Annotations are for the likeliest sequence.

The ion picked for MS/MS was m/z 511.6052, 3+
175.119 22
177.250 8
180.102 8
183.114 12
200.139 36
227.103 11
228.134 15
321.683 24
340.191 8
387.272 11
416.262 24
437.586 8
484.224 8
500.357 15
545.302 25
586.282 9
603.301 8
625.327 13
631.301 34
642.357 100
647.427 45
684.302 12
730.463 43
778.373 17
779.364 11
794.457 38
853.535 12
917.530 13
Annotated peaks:
175.119 y1
416.262 y3
545.302 y4
642.357 y5
321.683 y5++
484.224 b4
631.301 b5
778.373 b6
625.327 y5-NH3
603.301 a5
227.103 int. PE
Proposed sequence: FHAQFFLPELQR
Conf.: near certain
Chemical formula: C74H105N19O17; Theoretical neutral mass: 1531.7936 Da; Mass error: +0.1 ppm; Explained intensity: 49%; Bond coverage: 7 of 11; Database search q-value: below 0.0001; Protein: FYVE, RhoGEF and PH domain-containing protein 2 (Fgd2, Q8BY35); Neutral mass: 1531.794 Da; Residues whose order the peaks leave open: F1-Q4, L10-Q11

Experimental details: Origin (species): Mus musculus. Proteolytic enzyme: trypsin. The measurements used Orbitrap Exploris 480 as the mass spectrometer and HCD for fragmentation.